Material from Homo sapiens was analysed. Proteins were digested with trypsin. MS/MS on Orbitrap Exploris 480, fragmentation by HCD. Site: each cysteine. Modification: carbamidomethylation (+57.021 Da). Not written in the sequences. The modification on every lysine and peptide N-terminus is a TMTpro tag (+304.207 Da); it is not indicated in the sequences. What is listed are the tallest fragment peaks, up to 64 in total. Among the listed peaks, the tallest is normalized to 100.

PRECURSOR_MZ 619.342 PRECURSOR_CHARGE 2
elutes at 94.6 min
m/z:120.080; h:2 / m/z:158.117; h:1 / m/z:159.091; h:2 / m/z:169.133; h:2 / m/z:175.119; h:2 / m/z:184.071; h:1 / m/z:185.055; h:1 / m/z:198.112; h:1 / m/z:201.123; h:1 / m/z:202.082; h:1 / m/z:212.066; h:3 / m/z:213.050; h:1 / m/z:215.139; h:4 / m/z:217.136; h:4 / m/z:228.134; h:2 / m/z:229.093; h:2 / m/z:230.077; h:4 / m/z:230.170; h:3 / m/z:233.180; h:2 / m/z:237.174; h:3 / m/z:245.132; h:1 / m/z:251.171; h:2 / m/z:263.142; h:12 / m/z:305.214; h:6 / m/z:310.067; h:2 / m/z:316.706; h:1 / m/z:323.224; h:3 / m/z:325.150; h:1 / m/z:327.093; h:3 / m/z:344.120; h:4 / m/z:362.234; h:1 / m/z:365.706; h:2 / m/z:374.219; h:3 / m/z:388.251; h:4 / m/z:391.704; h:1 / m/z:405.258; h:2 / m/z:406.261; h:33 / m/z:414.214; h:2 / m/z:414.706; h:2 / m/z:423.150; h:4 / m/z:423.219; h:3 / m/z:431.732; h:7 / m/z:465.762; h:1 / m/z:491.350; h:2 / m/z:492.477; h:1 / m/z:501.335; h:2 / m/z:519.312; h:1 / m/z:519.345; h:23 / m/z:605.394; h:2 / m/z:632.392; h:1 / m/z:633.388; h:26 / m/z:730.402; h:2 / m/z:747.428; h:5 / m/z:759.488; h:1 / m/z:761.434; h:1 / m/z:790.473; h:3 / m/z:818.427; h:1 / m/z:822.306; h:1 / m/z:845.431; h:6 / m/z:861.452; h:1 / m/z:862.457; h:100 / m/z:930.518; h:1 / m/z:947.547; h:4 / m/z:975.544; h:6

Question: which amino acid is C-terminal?
Leucine or isoleucine (L/I).

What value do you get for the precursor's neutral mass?
Neutral mass: 1236.669 Da; formula: (m/z − 1.00728) × 2.

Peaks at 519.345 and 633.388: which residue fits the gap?
The difference is 114.043, which corresponds to asparagine (N), residue mass 114.043.

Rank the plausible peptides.
TLNNDIML
Est. probability: 99%
Other possibilities: nothing close

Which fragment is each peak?
b5 862.457, b1 406.261, b3 633.388, b2 519.345, y2 263.142, b5-17 845.431, b6 975.544, cleaved tag 305.214, b4 747.428, ND internal 230.077, a6 947.547, NND internal 344.120, a2 491.350, b2-18 501.335, a3 605.394, b4-17 730.402, NN internal 229.093, LN internal 228.134, y2-18 245.132, ND-28 internal 202.082